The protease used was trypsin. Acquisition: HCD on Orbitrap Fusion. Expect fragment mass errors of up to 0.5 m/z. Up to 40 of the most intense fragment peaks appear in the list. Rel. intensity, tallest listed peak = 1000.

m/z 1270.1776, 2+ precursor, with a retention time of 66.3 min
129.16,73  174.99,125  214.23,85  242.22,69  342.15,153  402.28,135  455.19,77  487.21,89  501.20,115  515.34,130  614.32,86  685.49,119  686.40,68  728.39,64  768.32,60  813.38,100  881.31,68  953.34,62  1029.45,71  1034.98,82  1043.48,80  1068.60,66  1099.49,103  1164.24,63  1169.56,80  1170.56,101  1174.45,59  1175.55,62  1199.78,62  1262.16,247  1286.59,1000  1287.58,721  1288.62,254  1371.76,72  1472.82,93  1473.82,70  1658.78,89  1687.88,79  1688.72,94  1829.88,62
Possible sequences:
1) AAAQLQQGLADTSDENLKAVINLR, very strong, 99%
PTMs: none
Chemical formula: C107H183N33O38
Precursor error: +0.2 ppm
Cleavages seen: 14 of 23
Precursor neutral mass: 2538.341 Da
Marked peaks:
129.16,73 [?]  174.99,125 [y(1)]  214.23,85 [b(3)]  242.22,69 [?]  342.15,153 [b(4)]  402.28,135 [y(3)]  455.19,77 [b(5)]  487.21,89 [?]  501.20,115 [?]  515.34,130 [y(4)]  614.32,86 [y(5)]  685.49,119 [y(6)]  686.40,68 [?]  728.39,64 [?]  768.32,60 [b(8)]  813.38,100 [y(7)]  881.31,68 [b(9)]  953.34,62 [?]  1029.45,71 [?]  1034.98,82 [?]  1043.48,80 [y(19)++]  1068.60,66 [?]  1099.49,103 [y(20)++]  1164.24,63 [?]  1169.56,80 [y(10)]  1170.56,101 [?]  1174.45,59 [?]  1175.55,62 [?]  1199.78,62 [?]  1262.16,247 [precursor-NH3++]  1286.59,1000 [?]  1287.58,721 [?]  1288.62,254 [?]  1371.76,72 [y(12)]  1472.82,93 [y(13)]  1473.82,70 [y(13) isotope]  1658.78,89 [y(15)]  1687.88,79 [?]  1688.72,94 [?]  1829.88,62 [?]